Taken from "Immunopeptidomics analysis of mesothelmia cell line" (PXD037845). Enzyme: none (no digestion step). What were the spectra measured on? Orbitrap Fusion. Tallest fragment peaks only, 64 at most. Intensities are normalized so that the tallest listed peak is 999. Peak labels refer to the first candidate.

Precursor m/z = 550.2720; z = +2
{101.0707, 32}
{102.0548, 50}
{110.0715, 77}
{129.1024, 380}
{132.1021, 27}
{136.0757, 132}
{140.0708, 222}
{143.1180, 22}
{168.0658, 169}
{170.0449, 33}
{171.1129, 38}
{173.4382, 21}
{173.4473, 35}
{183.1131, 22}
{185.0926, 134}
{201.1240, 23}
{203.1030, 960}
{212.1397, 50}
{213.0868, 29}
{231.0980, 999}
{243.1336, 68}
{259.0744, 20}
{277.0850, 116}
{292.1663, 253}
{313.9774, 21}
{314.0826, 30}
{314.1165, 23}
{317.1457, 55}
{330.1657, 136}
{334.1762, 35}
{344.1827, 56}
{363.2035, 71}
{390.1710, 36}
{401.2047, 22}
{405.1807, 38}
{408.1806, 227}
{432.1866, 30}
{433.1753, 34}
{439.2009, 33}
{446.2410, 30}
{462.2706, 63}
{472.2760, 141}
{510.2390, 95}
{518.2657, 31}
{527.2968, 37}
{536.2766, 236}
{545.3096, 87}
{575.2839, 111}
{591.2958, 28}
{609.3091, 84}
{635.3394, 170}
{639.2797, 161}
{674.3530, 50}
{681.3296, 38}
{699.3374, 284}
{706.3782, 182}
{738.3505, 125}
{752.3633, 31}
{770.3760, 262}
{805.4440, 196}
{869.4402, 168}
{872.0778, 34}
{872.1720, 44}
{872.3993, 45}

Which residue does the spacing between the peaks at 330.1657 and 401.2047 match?
Measured gap 71.0390 versus residue mass 71.0371: a match to alanine (A).

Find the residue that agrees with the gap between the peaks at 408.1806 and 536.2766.
It works out to 128.0960, which fits lysine (K) (residue mass 128.0950).

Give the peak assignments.
132.1021 is y1, 408.1806 is y3, 536.2766 is y4, 699.3374 is y5, 770.3760 is y6, 869.4402 is y7, 231.0980 is b2, 330.1657 is b3, 401.2047 is b4, 243.1336 is y2-H2O, 344.1827 is y3-CH4SO, 390.1710 is y3-H2O, 472.2760 is y4-CH4SO, 518.2657 is y4-H2O, 635.3394 is y5-CH4SO, 681.3296 is y5-H2O, 706.3782 is y6-CH4SO, 752.3633 is y6-H2O, 805.4440 is y7-CH4SO, 213.0868 is b2-H2O, 674.3530 is b6-H2O, 203.1030 is a2, 143.1180 is internal VA-CO, 171.1129 is internal VA, 259.0744 is internal M(ox)E-H2O, 277.0850 is internal M(ox)E, 292.1663 is internal YK, 334.1762 is internal VAY, 363.2035 is internal AYK, 405.1807 is internal KM(ox)E, 439.2009 is internal YKM(ox), 462.2706 is internal VAYK, 510.2390 is internal AYKM(ox), 102.0548 is imm E, 136.0757 is imm Y

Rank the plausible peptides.
TEVAYKM(ox)EL (firm, 99%)